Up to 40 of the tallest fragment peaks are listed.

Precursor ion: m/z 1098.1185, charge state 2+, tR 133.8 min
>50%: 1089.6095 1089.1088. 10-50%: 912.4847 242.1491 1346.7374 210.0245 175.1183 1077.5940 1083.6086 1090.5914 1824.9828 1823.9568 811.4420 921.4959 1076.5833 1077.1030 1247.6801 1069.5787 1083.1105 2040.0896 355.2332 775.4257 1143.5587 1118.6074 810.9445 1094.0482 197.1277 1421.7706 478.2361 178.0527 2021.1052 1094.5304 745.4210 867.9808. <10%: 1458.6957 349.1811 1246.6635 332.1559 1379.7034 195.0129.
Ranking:
1) AGLLPSGPRPGYAAIQALLSSR | 0.90
Formula: C98H163N29O28
Mass error: +0.1 ppm
Bonds covered: 7 of 21
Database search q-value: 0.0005
Precursor neutral mass: 2194.222 Da
Fragment ions: 1089.6095 parent-NH3(2+), 1089.1088 parent-H2O(2+), 912.4847 y18-NH3(2+), 242.1491 b3, 1346.7374 y13, 175.1183 y1, 1823.9568 y18-NH3, 811.4420 b17(2+) 13C, 355.2332 b4, 775.4257 b16(2+), 810.9445 b17(2+), 2021.1052 b21, 349.1811 y3, 332.1559 y3-NH3

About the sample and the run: The study covers Homo sapiens and Mus musculus. The sample was digested using trypsin. Instrument | Q Exactive.